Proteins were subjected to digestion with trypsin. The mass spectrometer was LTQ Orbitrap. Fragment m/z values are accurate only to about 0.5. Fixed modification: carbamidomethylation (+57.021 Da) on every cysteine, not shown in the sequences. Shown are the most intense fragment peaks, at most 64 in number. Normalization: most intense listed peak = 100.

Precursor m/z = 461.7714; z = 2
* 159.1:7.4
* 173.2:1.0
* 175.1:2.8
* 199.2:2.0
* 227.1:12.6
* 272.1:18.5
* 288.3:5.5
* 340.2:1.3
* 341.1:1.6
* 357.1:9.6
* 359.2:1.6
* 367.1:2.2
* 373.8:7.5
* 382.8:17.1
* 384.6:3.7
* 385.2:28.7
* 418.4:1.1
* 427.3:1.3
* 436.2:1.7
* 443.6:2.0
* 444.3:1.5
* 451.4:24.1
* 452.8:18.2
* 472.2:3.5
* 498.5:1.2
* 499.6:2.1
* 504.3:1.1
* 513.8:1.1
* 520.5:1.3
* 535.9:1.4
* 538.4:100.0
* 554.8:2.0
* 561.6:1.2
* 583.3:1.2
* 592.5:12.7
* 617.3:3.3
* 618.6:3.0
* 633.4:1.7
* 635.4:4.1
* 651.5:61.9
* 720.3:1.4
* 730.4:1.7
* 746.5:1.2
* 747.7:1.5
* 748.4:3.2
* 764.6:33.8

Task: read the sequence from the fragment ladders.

Taking the precursor at m/z 461.7714 with its charge of 2+, we get a neutral mass of 921.528 Da.

y ions, from the C-terminus, starting at water plus a proton (19.018):
y1 175.1: +156.1 = R
y2 288.3: +113.2 = L/I
y3 451.4: +163.1 = Y
y4 538.4: +87.0 = S
y5 651.5: +113.1 = L/I
y6 764.6: +113.1 = L/I
Subtract the last y ion from the whole peptide (MH+): 157.9 = a gap that may be A + S, or G + T (this step gives no order)

b series from the N-terminal end, starting value H+ (1.007):
b2 159.1: +158.1 = a gap that may be A + S, or G + T (this step gives no order)
b3 272.1: +113.0 = L/I
b4 385.2: +113.1 = L/I
b5 472.2: +87.0 = S
b6 635.4: +163.2 = Y
b7 748.4: +113.0 = L/I
(MH+ - H2O) less the final b ion: 156.1 = R

That gives [158.1 Da]LLSYLR; these steps do not settle the rest. L = Leu or Ile.

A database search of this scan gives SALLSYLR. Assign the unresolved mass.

SA accounts for the 158.1 gap (calc. 158.069).
The peptide's calculated mass is 921.528 Da.

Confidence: 0.99
Marked peaks:
159.1: b2
175.1: y1
272.1: b3
288.3: y2
367.1: b4-H2O
373.8: y6-H2O^2+
382.8: y6^2+
385.2: b4
451.4: y3
452.8: p-H2O^2+
472.2: b5
538.4: y4
617.3: b6-H2O
635.4: b6
651.5: y5
748.4: b7
764.6: y6